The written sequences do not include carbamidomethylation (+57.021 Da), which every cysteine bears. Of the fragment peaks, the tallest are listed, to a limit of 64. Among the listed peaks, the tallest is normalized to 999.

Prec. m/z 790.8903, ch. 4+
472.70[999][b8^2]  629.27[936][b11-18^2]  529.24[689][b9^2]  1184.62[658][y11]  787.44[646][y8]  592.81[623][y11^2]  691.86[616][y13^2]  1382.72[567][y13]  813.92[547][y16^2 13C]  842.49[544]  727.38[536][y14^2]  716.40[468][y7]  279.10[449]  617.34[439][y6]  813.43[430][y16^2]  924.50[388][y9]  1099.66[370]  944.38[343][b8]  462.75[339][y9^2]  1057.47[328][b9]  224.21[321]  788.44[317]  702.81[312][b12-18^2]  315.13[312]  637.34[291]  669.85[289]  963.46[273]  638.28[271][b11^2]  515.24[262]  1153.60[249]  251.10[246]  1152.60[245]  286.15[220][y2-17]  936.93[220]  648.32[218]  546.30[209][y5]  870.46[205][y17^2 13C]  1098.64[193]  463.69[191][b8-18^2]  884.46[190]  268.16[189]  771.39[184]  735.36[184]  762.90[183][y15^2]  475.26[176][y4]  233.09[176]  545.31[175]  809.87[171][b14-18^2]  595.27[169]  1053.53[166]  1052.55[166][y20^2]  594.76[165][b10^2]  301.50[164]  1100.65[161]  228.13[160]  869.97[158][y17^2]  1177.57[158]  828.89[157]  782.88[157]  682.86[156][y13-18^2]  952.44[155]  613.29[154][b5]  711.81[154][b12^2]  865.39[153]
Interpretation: FDRGHTDDLMSFLTAAPTPYHAVAAATQR
Match probability: 99%
Molecular formula: C139H210N40O43S | Precursor mass error: +3.9 ppm | Observed mass: 3159.532 Da | Order not shown by the fragments: F1-H5, T6-D8, P17-T18, P19-Y20, A26-R29

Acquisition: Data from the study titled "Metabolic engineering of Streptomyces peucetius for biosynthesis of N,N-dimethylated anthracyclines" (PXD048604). The origin of the sample is Streptomyces peucetius subsp. caesius. enzyme=trypsin. Instrument: Q Exactive HF; fragmentation: HCD.